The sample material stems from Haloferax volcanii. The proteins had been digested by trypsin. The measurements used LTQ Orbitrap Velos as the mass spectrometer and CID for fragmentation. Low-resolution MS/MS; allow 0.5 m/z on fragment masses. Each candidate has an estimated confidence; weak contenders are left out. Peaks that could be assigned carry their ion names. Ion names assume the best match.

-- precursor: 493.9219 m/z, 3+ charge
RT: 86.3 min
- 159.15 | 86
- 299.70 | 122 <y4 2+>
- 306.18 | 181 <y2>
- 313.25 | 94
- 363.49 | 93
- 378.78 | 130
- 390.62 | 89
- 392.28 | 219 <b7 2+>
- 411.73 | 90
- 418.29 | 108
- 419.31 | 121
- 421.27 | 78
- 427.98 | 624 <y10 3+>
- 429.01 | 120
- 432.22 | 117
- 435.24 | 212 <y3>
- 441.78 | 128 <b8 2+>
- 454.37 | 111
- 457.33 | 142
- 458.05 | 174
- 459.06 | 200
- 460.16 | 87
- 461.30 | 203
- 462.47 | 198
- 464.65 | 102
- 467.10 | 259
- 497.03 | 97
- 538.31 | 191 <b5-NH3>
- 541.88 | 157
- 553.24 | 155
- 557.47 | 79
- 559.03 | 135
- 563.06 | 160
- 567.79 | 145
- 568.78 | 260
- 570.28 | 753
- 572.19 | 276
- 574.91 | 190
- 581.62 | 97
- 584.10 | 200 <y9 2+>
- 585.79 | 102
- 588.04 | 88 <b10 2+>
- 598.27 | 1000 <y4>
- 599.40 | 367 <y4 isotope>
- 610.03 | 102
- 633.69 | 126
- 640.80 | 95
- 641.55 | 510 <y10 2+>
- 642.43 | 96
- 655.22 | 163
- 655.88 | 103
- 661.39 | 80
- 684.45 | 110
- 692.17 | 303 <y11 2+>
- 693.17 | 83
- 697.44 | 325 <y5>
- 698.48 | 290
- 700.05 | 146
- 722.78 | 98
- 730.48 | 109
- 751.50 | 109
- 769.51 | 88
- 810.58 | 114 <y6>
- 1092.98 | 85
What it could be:
1. PTDIKDIVYEMR [very high, 99%]
PTMs: none
Chemical formula: C65H106N16O21S
Calculated mass: 1478.7439 Da
Precursor error: -0.0 ppm
Bond coverage: 8 of 11
Precursor neutral mass: 1478.744 Da
Residues whose order the peaks leave open: I4-D6, M11-R12